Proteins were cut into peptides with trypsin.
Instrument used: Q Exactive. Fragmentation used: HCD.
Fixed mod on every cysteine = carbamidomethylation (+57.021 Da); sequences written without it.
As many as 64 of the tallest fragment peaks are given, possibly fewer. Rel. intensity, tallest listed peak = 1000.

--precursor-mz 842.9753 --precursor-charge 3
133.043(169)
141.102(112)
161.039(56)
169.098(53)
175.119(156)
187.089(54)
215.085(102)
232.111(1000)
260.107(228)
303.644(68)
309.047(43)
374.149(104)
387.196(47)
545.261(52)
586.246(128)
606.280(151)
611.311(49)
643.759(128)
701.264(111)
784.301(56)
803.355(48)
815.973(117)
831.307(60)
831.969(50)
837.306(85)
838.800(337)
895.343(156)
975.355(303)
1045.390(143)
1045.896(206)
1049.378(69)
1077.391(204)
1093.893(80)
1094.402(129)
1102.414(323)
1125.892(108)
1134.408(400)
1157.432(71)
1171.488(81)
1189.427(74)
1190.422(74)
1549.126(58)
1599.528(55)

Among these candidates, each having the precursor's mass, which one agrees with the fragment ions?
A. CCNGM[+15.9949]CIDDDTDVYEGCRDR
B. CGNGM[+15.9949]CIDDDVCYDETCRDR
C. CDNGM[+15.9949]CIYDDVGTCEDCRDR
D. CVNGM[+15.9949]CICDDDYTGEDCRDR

D: CVNGM[+15.9949]CICDDDYTGEDCRDR.

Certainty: near certain
Fragment matches: 133.043: a1 | 175.119: y1 | 232.111: a2 | 260.107: b2 | 303.644: y4 2+ | 374.149: b3 | 586.246: y9 2+ | 606.280: y4 | 643.759: y10 2+ | 701.264: y11 2+ | 837.306: prec-NH3 3+ | 838.800: y13 2+ | 895.343: y14 2+ | 975.355: y15 2+ | 1045.390: y17-CH4SO 2+ | 1045.896: y17-CH4SO 2+ isotope | 1077.391: y17 2+ | 1102.414: y18-CH4SO 2+ | 1125.892: y18-NH3 2+ | 1134.408: y18 2+ | 1171.488: y9